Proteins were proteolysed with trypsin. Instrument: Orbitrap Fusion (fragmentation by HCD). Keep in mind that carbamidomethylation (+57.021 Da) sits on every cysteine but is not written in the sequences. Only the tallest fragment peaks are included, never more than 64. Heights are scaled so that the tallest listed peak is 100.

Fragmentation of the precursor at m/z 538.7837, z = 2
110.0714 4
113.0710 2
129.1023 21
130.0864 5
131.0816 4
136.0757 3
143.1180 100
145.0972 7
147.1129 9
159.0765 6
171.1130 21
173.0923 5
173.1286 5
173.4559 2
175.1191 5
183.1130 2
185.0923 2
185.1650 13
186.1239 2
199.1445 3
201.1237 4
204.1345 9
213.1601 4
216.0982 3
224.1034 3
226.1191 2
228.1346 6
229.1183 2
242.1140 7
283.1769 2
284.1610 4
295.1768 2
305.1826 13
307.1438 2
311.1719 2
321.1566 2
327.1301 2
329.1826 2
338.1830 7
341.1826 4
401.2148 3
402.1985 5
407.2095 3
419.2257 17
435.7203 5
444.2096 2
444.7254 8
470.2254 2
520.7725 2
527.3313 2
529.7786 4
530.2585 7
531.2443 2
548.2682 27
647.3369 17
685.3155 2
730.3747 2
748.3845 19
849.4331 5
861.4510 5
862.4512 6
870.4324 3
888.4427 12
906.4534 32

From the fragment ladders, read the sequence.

Precursor m/z 538.7837, charge 2+, neutral mass 1075.553 Da.

From a start of water plus a proton (19.018), the y ions read from the C-terminal end:
y1 147.1129: +128.0951 = K
y2 204.1345: +57.0216 = G
y3 305.1826: +101.0481 = T
y4 419.2257: +114.0431 = N
y5 548.2682: +129.0425 = E
y6 647.3369: +99.0687 = V
y7 748.3845: +101.0476 = T
y8 849.4331: +101.0486 = T
y9 906.4534: +57.0203 = G
Step from the final y ion to the whole peptide (MH+): 170.11 = a gap that may be A + V, or G + L/I (this step gives no order)

With a proton (1.007) as the starting point, the b ladder from the N-terminus reads:
b2 171.1130: +170.1057 = a gap that may be A + V, or G + L/I (this step gives no order)
b3 228.1346: +57.0216 = G
b4 329.1826: +101.0480 = T

From these steps alone: <170.1057>GTTVENTGK.

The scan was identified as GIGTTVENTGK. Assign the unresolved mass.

GI accounts for the 170.1057 gap (calc. 170.106).
The whole peptide comes to 1075.551 Da, against 1075.553 measured.

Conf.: 0.99
Fragment assignments: 147.11 (y1 +K), 204.13 (y2 +G), 305.18 (y3 +T), 419.23 (y4 +N), 548.27 (y5 +E), 647.34 (y6 +V), 748.38 (y7 +T), 849.43 (y8 +T), 906.45 (y9 +G), 171.11 (b2 +GI), 228.13 (b3 +G), 329.18 (b4 +T), 129.10 (y1-18), 130.09 (y1-17), 186.12 (y2-18), 401.21 (y4-18), 402.20 (y4-17), 530.26 (y5-18), 531.24 (y5-17), 730.37 (y7-18), 888.44 (y9-18), 444.73 (y9-18(2+)), 311.17 (b4-18), 143.12 (a2), 529.78 (parent-18(2+)), 131.08 (GT-28 internal), 159.08 (GT internal), 173.13 (TV-28 internal), 183.11 (TV-18 internal), 201.12 (TV internal), 216.10 (NT internal), 229.12 (VE internal), 444.21 (TVEN internal)